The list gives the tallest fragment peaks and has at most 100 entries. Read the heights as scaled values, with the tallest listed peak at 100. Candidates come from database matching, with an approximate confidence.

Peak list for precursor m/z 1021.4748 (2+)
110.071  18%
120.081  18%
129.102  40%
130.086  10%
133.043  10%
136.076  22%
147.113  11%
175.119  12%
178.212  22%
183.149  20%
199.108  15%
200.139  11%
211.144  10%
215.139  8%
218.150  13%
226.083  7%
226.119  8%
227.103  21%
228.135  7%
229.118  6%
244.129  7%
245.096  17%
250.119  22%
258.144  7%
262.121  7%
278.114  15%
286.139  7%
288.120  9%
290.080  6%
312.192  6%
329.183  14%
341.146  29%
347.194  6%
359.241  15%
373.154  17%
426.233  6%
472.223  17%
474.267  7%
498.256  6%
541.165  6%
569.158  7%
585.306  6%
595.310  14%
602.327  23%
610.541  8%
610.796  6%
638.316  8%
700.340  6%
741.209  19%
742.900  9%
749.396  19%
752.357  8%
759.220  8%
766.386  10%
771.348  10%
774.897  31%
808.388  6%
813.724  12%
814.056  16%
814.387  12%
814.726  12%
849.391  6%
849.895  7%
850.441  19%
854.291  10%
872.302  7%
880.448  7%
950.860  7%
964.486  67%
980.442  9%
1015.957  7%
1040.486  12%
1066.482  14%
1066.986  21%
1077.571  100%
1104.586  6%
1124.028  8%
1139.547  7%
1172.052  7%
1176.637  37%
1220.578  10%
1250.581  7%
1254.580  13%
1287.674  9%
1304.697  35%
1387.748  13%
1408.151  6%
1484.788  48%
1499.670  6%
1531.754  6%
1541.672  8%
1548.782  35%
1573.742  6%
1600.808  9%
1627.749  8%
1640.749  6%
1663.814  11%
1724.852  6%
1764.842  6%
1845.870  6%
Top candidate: NYTDPM(+15.99)QVINTFGADALR - 90%
Mods: oxidation on M6; Elemental formula: C88H136N24O30S; Calculated mass: 2040.9575 Da; Precursor mass error: -11.0 ppm; Intensity explained: 46%; Backbone bonds with an ion: 13 of 17; Neutral mass: 2040.935 Da; Residues whose order the peaks leave open: N1-Y2, P5-M6, G13-A14, A16-L17
Annotated peaks:
immonium F 120.081
immonium Y 136.076
y1 175.119
a2 250.119
b2 278.114
int INT 329.183
y3 359.241
int PM(+15.99)Q 373.154
int PM(+15.99)QV 472.223
y4 474.267
y6-NH3 585.306
y6 602.327
y14-CH4SO++ 742.900
y7 749.396
y14-NH3++ 766.386
y14++ 774.897
y8 850.441
y9 964.486
y10 1077.571
y11 1176.637
y12-NH3 1287.674
y12 1304.697
y13-CH4SO 1387.748
y14-CH4SO 1484.788
y14-NH3 1531.754
y14 1548.782
y15 1663.814

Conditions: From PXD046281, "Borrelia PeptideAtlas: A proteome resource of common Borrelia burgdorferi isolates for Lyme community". The sample was sourced from Borreliella burgdorferi. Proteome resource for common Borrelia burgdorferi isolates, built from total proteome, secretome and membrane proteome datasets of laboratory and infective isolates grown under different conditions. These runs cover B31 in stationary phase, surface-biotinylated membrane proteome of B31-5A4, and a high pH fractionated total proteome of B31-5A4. Conditions of this sample: run type: fraction series; strain: B31-5A4; extract: total proteome, high pH reversed-phase fractionation; fraction: fraction 4.